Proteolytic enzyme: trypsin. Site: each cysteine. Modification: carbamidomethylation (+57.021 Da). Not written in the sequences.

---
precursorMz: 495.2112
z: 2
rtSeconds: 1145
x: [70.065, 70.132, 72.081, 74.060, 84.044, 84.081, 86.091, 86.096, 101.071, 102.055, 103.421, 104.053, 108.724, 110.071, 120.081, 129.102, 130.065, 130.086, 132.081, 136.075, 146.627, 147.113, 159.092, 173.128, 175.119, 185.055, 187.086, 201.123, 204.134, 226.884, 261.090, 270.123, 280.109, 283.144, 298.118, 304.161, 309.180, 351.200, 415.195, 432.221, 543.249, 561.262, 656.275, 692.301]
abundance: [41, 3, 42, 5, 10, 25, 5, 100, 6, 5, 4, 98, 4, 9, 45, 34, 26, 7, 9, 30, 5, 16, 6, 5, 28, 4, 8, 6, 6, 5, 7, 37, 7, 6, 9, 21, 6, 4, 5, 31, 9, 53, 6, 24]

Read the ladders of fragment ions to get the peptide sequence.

The uncharged mass of the precursor at m/z 495.2112 (2+) is 988.408 Da.

y series (read from the C-terminus; start 19.018, water plus a proton):
y1 175.119: +156.101 = R
y2 304.161: +129.042 = E
y3 432.221: +128.060 = Q
y4 561.262: +129.041 = E
y5 692.301: +131.039 = M
Last y ion to whole peptide (MH+): 297.11 = a gap, left open

Reading, N- to C-terminus: (297.11 Da)MEQER (unresolved stretches are given as masses).

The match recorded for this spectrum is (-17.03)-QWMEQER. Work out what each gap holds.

297.11 = (-17.03)-QW (calculated 297.111)
Whole peptide: calculated 988.407 Da, measured 988.408.

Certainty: high
Matched peaks: 84.044 (a1) | 101.071 (immonium Q) | 102.055 (immonium E) | 104.053 (immonium M) | 159.092 (immonium W) | 175.119 (y1) | 261.090 (internal ME) | 270.123 (a2) | 280.109 (b2-H2O) | 298.118 (b2) | 304.161 (y2) | 415.195 (y3-NH3) | 432.221 (y3) | 543.249 (y4-H2O) | 561.262 (y4) | 692.301 (y5)